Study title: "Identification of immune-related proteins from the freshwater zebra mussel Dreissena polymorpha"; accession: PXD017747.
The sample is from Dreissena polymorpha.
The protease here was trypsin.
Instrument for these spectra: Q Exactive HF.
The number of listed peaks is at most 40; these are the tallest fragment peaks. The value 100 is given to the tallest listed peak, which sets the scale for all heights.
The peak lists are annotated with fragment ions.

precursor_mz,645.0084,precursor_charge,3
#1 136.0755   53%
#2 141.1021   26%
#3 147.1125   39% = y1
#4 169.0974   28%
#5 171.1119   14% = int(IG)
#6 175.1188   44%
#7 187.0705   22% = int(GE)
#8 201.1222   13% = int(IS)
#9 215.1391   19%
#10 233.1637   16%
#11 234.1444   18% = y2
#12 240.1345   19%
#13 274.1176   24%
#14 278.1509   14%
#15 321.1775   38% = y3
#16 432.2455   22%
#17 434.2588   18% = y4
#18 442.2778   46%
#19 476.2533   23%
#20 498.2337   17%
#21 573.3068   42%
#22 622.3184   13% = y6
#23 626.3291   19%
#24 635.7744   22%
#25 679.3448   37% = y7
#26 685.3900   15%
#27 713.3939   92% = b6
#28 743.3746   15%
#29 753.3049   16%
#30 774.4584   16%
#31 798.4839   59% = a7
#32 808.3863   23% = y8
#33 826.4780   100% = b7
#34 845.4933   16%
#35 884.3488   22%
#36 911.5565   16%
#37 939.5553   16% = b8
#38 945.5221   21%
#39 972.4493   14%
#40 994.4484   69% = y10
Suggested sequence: VRIESQLIGEEGGMISSK
ID confidence: confident
Other contenders: -
Modified residues: none | Calculated mass: 1931.9986 Da | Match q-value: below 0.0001 | Protein: Ankyrin (DPMN_032705, A0A9D4RI74) | Organism: Dreissena polymorpha